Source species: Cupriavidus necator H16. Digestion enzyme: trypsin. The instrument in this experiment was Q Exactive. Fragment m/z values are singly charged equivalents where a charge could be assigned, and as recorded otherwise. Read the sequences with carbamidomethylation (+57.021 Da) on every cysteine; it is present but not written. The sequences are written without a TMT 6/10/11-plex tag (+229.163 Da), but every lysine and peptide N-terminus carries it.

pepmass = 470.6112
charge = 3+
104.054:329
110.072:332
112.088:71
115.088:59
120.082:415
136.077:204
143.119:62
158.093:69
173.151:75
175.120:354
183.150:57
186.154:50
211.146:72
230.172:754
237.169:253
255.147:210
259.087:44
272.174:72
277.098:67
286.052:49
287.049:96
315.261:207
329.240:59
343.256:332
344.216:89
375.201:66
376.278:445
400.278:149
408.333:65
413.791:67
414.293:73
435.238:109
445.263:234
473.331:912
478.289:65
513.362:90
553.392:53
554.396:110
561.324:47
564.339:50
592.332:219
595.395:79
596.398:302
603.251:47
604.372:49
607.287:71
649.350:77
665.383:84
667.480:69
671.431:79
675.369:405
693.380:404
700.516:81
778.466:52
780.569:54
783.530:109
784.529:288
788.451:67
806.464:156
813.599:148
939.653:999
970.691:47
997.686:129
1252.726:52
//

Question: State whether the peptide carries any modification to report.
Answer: No, none to report.

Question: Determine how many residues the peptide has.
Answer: Peptide length = 8 residues.

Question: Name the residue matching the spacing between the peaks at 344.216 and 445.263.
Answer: For a gap of 101.047, the match is threonine (T), with residue mass 101.048.

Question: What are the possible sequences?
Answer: NTFTLMPK
Confidence: 99%

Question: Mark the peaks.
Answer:
473.33  y2
230.17  intact tag
376.28  y1
120.08  immonium F
675.37  b4-H2O
693.38  b4
104.05  immonium M
237.17  y2²⁺
445.26  b2
592.33  b3
806.46  b5
344.22  b1
665.38  a4
788.45  b5-H2O
778.47  a5
564.34  a3
604.37  y3

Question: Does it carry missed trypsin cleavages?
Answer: The peptide contains none.

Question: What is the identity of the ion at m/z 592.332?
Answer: m/z 592.332 = b3; the first 3 residues (NTF), charge 1+.

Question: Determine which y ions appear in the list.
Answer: y1, y2 and y3.